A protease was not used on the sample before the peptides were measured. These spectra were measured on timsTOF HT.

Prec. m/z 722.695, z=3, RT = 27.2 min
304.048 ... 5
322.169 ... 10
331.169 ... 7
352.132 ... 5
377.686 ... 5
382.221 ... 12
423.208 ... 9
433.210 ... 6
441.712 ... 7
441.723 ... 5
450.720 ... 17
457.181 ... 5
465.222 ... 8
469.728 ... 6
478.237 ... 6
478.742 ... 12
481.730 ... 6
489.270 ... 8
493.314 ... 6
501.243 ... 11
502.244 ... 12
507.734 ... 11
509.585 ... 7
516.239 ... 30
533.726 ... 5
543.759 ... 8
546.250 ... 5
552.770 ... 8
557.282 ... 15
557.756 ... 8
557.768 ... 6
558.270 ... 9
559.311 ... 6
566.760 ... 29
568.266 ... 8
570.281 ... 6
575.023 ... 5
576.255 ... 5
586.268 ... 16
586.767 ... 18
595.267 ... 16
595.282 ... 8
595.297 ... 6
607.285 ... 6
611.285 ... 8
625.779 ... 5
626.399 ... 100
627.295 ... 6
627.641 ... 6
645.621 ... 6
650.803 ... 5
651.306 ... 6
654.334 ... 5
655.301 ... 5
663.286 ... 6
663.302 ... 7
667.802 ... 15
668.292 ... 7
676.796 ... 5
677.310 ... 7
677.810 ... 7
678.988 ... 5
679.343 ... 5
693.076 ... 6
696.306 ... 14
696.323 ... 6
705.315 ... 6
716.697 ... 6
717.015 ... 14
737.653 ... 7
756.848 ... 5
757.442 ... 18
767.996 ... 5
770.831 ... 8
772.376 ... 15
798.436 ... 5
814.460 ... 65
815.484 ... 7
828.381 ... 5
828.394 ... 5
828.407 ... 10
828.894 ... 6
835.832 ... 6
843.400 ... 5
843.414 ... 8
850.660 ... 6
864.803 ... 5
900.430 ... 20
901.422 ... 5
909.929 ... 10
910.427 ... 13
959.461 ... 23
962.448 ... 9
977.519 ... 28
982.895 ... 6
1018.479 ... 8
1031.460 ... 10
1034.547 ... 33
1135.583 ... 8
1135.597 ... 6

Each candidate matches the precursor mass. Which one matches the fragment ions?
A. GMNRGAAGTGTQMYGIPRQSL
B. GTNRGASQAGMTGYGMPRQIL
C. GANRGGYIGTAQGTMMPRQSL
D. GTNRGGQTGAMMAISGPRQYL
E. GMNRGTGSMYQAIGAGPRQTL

GTNRGASQAGMTGYGMPRQIL, listed as B.

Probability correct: 99%
Labelled peaks: 352.132 (int(YGM)), 377.686 (b8-H2O²⁺), 382.221 (int(PRQ)), 441.712 (b10-H2O²⁺), 450.720 (b10²⁺), 489.270 (y8²⁺), 507.734 (b11-NH3²⁺), 516.239 (b11²⁺), 557.282 (b6), 557.756 (b12-H2O²⁺), 566.760 (b12²⁺), 586.268 (b13-H2O²⁺), 586.767 (b13-NH3²⁺), 595.267 (b13²⁺), 626.399 (y5), 627.295 (b7-NH3), 667.802 (b14-H2O²⁺), 668.292 (b14-NH3²⁺), 676.796 (b14²⁺), 696.306 (b15-H2O²⁺), 705.315 (b15²⁺), 716.697 (p-H2O³⁺), 717.015 (p-NH3³⁺), 757.442 (y6), 770.831 (b16²⁺), 772.376 (b8), 814.460 (y7), 843.400 (b9), 900.430 (b10), 977.519 (y8), 1031.460 (b11), 1034.547 (y9), 1135.597 (y10)